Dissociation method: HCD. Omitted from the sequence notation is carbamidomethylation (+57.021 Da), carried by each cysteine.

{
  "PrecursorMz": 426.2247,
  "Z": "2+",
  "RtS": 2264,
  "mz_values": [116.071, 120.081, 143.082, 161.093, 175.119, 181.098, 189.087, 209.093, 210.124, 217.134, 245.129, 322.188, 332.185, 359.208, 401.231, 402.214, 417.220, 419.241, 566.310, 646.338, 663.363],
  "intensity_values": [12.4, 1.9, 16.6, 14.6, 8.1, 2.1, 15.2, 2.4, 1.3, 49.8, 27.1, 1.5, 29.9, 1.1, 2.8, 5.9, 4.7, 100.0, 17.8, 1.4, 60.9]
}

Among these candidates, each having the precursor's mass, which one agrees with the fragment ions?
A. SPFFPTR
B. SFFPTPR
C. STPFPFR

Final answer: C, STPFPFR. Count the b and y ions that match: 1 for A, 1 for B and 7 for C.

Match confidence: 99%
Peaks accounted for:
mz,ion
175.119,y1
322.188,y2
419.241,y3
566.310,y4
663.363,y5
332.185,y5^2
189.087,b2
401.231,y3-18
402.214,y3-17
646.338,y5-17
161.093,a2
417.220,precursor-18^2
217.134,int PF-28
245.129,int PF
120.081,immonium F